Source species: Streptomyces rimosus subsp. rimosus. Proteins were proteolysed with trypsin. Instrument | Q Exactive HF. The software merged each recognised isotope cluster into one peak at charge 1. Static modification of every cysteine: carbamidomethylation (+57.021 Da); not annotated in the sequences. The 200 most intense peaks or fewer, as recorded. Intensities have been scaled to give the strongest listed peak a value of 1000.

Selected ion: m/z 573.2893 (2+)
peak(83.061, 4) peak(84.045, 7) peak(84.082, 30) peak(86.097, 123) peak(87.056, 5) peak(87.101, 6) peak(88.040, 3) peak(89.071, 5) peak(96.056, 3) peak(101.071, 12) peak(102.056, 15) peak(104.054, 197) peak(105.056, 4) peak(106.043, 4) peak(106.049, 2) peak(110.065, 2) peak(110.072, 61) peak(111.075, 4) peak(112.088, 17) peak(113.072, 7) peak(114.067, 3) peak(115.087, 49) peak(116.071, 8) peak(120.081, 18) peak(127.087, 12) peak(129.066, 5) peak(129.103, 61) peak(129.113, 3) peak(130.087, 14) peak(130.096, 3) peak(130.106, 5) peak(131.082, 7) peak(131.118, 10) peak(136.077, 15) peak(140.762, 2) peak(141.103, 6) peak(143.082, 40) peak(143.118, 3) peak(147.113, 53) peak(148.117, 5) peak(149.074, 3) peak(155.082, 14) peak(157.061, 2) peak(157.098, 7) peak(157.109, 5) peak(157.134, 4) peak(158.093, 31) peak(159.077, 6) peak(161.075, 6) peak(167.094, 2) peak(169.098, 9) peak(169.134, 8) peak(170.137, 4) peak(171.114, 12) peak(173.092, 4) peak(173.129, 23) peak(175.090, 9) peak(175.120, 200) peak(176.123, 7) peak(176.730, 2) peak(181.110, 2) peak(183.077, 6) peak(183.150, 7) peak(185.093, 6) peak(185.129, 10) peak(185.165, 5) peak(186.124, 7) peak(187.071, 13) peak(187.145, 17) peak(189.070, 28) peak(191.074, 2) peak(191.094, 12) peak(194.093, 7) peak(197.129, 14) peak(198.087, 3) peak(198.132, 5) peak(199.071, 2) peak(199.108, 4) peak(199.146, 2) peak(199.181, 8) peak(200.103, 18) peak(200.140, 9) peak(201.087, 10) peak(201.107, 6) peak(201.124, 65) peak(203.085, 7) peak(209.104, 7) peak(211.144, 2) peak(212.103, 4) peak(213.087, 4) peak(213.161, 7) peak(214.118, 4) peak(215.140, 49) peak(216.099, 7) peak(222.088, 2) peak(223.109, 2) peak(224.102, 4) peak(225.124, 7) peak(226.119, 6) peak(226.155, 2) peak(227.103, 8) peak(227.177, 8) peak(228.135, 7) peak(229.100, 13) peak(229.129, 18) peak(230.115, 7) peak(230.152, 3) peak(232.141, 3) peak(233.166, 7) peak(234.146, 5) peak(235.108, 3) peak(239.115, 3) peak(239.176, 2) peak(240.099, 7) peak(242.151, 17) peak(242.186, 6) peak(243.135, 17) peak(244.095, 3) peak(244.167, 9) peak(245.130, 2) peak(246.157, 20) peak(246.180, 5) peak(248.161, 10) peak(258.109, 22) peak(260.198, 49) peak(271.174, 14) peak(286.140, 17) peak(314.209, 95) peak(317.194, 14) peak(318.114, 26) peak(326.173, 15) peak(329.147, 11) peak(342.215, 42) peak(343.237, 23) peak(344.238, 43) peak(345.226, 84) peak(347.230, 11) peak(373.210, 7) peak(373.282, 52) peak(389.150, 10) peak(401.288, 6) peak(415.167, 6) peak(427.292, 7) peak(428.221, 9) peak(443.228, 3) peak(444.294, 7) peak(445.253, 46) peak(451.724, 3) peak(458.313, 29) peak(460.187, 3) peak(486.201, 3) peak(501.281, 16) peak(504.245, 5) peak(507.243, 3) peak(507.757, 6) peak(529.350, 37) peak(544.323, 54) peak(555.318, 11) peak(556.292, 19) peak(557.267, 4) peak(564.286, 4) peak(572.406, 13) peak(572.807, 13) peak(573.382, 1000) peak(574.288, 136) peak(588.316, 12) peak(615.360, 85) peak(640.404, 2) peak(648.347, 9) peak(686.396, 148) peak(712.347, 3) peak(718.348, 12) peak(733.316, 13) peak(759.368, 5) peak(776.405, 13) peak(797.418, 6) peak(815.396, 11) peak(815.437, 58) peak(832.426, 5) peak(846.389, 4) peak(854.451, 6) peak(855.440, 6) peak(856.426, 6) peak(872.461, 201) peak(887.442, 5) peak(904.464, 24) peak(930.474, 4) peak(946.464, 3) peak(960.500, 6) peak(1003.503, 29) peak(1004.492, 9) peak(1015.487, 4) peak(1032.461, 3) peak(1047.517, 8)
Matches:
* AAMGEAAVQAAR (0.99)
Mods: none; Monoisotopic mass: 1144.5659 Da; Share of listed intensity explained: 34%; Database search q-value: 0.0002; Precursor neutral mass: 1144.564 Da; Residues the ladder does not order: none
Marked peaks: E-H2O immonium at 84.045, Q immonium at 101.071, E immonium at 102.056, M immonium at 104.054, M immonium M+1 at 105.056, R-NH3 immonium at 112.088, a2 at 115.087, R immonium at 129.113, b2 at 143.082, int. AV-CO at 143.118, y1-H2O at 157.109, y1-NH3 at 158.093, int. GE-CO at 159.077, int. MG-CO at 161.075, int. AV at 171.114, int. EA-CO at 173.092, int. AM-CO at 175.090, y1 at 175.120, y1 M+1 at 176.123, int. EA-H2O at 183.077, int. GE at 187.071, int. MG at 189.070, int. QA at 200.103, int. VQ-CO at 200.140, int. EA at 201.087, int. QA M+1 at 201.107, int. AM at 203.085, int. VQ at 228.135, y2-NH3 at 229.129, int. GEA-H2O at 240.099, int. AAV at 242.151, y2 at 246.157, int. GEA at 258.109, y3 at 317.194, int. MGE at 318.114, int. GEAA at 329.147, int. AMGE at 389.150, y4 at 445.253, b5 at 460.187, y5 at 544.323, parent-H2O 2+ at 564.286, y6 at 615.360, y7 at 686.396, y8 at 815.437, y9-H2O at 854.451, y9-NH3 at 855.440, y9 at 872.461, y10 at 1003.503